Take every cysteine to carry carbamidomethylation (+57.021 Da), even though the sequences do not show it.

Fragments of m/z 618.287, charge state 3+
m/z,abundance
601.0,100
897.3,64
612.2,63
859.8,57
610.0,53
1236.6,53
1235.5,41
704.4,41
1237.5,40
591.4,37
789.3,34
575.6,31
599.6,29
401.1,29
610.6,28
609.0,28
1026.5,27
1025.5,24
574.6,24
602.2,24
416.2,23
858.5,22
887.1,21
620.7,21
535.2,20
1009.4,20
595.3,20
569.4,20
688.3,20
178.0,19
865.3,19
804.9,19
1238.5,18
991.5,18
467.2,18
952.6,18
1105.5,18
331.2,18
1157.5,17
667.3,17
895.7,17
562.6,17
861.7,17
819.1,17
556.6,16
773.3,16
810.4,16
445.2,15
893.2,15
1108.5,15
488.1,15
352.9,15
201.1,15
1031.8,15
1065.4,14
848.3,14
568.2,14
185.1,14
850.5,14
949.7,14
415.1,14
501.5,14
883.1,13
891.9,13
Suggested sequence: DICEYFGYTPFLAEK
Est. probability: 0.95
Formula: C87H121N17O26S
Theoretical neutral mass: 1851.8389 Da
Explained intensity: 23%
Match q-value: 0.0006
Taxon: Saccharomyces cerevisiae
Precursor neutral mass: 1851.839 Da
Stretches of unproven order: C3-E4, Y5-F6, F11-L12, A13-K15
Marked peaks: 201.1 a2 | 331.2 z3 | 535.2 c4 | 591.4 z5 | 612.2 parent-H2O+++ | 688.3 z6 | 704.4 y6 | 789.3 z7 | 804.9 z13++ | 861.7 z14++ | 952.6 z8 | 1009.4 z9 | 1025.5 y9 | 1065.4 c8

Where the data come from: Sample origin: Saccharomyces cerevisiae. Sample conditions: material: chromatin fraction. Peptides were generated by digestion with trypsin. Fragmentation was carried out by EThcD, with Orbitrap Fusion as the instrument. MS2 resolution: low (0.5 m/z tolerance).